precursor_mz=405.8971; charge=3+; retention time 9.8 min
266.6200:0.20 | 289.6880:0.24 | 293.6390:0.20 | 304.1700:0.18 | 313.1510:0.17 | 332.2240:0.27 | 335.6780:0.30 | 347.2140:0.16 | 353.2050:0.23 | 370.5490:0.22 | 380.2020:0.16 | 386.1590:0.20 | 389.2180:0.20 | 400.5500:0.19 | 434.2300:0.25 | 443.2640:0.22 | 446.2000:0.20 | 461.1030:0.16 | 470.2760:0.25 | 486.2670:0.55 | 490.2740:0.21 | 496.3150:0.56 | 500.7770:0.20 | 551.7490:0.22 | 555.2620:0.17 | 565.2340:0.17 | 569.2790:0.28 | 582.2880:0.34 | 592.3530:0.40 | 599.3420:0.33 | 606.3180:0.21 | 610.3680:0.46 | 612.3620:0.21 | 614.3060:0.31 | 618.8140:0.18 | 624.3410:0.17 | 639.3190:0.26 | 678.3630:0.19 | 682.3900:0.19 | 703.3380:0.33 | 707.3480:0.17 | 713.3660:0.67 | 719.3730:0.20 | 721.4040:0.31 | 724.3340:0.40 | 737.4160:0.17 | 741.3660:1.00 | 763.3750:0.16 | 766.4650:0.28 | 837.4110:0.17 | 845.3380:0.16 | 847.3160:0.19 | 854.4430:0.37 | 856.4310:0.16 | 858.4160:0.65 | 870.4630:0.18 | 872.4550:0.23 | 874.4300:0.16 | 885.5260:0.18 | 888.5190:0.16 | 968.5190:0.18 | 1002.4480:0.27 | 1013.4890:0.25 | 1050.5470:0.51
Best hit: SKDFKNHVIK - 90%
Modified residues: none
Elemental formula: C55H90N16O15
Mass error: -6.3 ppm
Explained intensity: 14%
Bonds covered: 4 of 9
Protein's organism: Homo sapiens
Marked peaks: y4 496.3150, y5 610.3680, y7 885.5260, y7²⁺ 443.2640, y8²⁺ 500.7770, b5 606.3180, b3-H2O 313.1510, b6-NH3 703.3380

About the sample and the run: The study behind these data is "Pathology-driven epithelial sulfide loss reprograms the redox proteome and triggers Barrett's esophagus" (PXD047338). Taxon: Homo sapiens. Sample details: material: esophageal biopsy. Protease for the digest: trypsin. Measurements were performed with timsTOF Pro 2 as the instrument.